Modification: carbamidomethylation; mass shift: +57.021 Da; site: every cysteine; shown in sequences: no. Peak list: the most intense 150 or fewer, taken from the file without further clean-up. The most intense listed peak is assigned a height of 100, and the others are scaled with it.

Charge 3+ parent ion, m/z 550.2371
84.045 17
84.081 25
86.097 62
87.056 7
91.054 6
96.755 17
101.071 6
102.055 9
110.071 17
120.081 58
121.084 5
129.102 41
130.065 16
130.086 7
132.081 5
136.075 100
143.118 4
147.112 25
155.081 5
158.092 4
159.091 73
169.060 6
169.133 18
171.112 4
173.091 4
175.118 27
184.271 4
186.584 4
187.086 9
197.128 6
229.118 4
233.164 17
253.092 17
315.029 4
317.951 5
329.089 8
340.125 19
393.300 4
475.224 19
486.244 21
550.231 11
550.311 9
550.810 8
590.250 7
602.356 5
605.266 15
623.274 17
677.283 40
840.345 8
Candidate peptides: {"DHSPSVWYSDNGER": "very high"}
Modified residues: none
Chemical formula: C70H97N21O26
Precursor mass error: -1.1 ppm
Cleavages seen: 8 of 13
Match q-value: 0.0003
Precursor neutral mass: 1647.689 Da
Interpreted peaks:
84.045 E-18 immonium
87.056 N immonium
102.055 E immonium
110.071 H immonium
136.075 Y immonium
158.092 y1-17
159.091 W immonium
175.118 y1
253.092 b2
340.125 b3
475.224 y4
590.250 y5
605.266 b6-18
623.274 b6
677.283 y6
840.345 y7

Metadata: The origin of the sample is Trichoplax sp. H2. Sample details: material: whole animals. Proteins were subjected to digestion with trypsin. Precursors were fragmented using HCD; instrument: Q Exactive.